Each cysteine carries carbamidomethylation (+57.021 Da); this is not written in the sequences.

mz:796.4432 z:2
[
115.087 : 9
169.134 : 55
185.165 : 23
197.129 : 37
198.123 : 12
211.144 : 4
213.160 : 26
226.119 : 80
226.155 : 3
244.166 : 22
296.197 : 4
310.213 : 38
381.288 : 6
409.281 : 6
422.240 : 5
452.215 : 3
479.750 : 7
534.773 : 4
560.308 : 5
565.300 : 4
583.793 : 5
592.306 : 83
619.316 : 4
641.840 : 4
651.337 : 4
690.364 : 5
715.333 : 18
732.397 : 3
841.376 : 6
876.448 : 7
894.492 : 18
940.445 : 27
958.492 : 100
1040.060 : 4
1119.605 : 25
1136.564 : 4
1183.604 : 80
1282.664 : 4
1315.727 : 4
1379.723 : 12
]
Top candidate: VLPVPQPEIM[+15.9949]EVPK, secure
PTMs: oxidation on M10; Theoretical neutral mass: 1590.8691 Da; Intensity explained: 92%; Bond coverage: 7 of 13
Explained peaks: y2+ = 244.166; y5+ = 619.316; y6+ = 732.397; y8+ = 958.492; y8++ = 479.750; y10+ = 1183.604; y10++ = 592.306; y11+ = 1282.664; y11++ = 641.840; y12+ = 1379.723; y12++ = 690.364; b2+ = 213.160; b3+ = 310.213; b4+ = 409.281; y2-H2O+ = 226.155; y8-CH4SO+ = 894.492; y9-H2O++ = 534.773; y10-CH4SO+ = 1119.605; y10-CH4SO++ = 560.308; y10-NH3++ = 583.793; y12-CH4SO+ = 1315.727; a2+ = 185.165; a4+ = 381.288; internal PV-CO = 169.134; internal PV = 197.129; internal PQ-CO = 198.123; internal LP = 211.144; internal PQ = 226.119; internal PVPQ = 422.240; internal PQPE = 452.215; internal PQPEI = 565.300; internal PEIM[+15.9949]EV = 715.333

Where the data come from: Derived from Homo sapiens. The sample: material: breast milk. Peptide fragmentation: HCD.